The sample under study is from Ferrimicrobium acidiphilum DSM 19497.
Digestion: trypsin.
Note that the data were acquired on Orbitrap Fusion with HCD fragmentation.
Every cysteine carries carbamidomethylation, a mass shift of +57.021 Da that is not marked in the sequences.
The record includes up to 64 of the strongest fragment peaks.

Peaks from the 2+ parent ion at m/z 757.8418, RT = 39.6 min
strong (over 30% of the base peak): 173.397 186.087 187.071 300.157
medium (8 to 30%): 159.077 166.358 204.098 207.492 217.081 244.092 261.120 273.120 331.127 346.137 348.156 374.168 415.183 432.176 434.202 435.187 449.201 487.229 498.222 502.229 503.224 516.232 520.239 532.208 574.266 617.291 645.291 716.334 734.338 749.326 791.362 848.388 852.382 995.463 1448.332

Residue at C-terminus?
Glycine (G)

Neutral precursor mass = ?
M = (m/z − 1.00728) × 2 = 1513.669 Da.

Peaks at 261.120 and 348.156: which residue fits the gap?
The two peaks differ by 87.036; this matches serine (S), residue mass 87.032.

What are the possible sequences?
DAIDTFAGGFATSGQG, 99%

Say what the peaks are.
187.071 [b2], 300.157 [b3], 186.087 [y2-18], 449.201 [y5], 734.338 [b7], 516.232 [b5], 244.092 [y3-17], 848.388 [b9], 204.098 [y2], 348.156 [y4], 520.239 [y6], 261.120 [y3], 716.334 [b7-18], 645.291 [b6-18], 273.120 [SGQ internal], 374.168 [TSGQ internal], 852.382 [y10], 331.127 [y4-17], 415.183 [b4], 435.187 [DTFA internal], 502.229 [y6-18], 749.326 [precursor-17^2], 995.463 [b10], 159.077 [a2], 498.222 [b5-18], 432.176 [y5-17], 217.081 [DT internal], 791.362 [b8]

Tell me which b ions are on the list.
b2, b3, b4, b5, b7, b8, b9 and b10.

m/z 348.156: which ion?
The peak at m/z 348.156 belongs to y4, i.e. the last 4 residues (SGQG), charge 1+.

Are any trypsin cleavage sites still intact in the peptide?
No.